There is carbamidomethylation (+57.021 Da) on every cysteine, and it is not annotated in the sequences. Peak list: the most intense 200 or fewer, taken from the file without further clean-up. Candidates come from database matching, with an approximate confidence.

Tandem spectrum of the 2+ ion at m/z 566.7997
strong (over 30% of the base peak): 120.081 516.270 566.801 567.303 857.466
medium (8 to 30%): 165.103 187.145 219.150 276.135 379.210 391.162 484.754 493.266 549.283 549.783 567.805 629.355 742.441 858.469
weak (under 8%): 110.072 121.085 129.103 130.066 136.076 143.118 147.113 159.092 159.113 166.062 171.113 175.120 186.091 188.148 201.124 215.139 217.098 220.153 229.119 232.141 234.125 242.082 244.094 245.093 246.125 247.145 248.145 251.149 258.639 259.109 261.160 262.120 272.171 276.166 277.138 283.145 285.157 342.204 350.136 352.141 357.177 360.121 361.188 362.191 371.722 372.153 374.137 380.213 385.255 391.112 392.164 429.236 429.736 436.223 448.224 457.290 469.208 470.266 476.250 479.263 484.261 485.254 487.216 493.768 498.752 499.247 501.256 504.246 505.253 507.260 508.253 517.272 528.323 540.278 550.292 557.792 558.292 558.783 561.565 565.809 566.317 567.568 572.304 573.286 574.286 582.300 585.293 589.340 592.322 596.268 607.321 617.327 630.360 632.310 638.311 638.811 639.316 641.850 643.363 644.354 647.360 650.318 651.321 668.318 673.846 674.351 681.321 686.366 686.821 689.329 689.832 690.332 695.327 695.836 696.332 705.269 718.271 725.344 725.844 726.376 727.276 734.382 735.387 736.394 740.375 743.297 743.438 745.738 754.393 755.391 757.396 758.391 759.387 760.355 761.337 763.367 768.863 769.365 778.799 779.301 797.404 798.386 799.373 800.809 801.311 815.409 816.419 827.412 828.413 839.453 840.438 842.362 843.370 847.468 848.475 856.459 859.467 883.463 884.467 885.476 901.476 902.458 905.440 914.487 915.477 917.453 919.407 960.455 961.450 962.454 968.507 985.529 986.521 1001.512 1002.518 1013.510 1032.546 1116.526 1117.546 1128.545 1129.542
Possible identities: {"FQDLLHFGR": "99%"}
PTMs: none; Calculated mass: 1131.5825 Da; Explained intensity: 66%; Protein's organism: Homo sapiens; Neutral mass: 1131.585 Da
Ions assigned: 175.120 [y1], 232.141 [y2], 379.210 [y3], 516.270 [y4], 258.639 [y4^2+], 629.355 [y5], 742.441 [y6], 371.722 [y6^2+], 857.466 [y7], 429.236 [y7^2+], 985.529 [y8], 493.266 [y8^2+], 276.135 [b2], 391.162 [b3], 504.246 [b4], 617.327 [b5], 754.393 [b6], 499.247 [y4-NH3], 839.453 [y7-H2O], 840.438 [y7-NH3], 968.507 [y8-NH3], 484.261 [y8-H2O^2+], 484.754 [y8-NH3^2+], 259.109 [b2-NH3], 374.137 [b3-NH3], 487.216 [b4-NH3], 476.250 [a4], 589.340 [a5], 557.792 [parent-H2O^2+], 566.801 [parent^2+], 201.124 [internal DL-CO], 229.119 [internal DL], 244.094 [internal QD], 251.149 [internal LH], 342.204 [internal DLL], 357.177 [internal QDL], 470.266 [internal QDLL], 479.263 [internal DLLH], 110.072 [imm. H], 120.081 [imm. F], 121.085 [imm. F 13C], 277.138 [b2 13C], 380.213 [y3 13C], 392.164 [b3 13C], 429.736 [y7^2+ 13C], 485.254 [y8-NH3^2+ 13C], 493.768 [y8^2+ 13C], 505.253 [b4 13C], 517.272 [y4 13C], 558.292 [parent-H2O^2+ 13C], 567.303 [parent^2+ 13C], 567.805 [parent^2+ 13C2], 630.360 [y5 13C], 743.438 [y6 13C], 755.391 [b6 13C], 858.469 [y7 13C], 859.467 [y7 13C2]

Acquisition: The sample under study is from Homo sapiens. Fragmentation technique: HCD.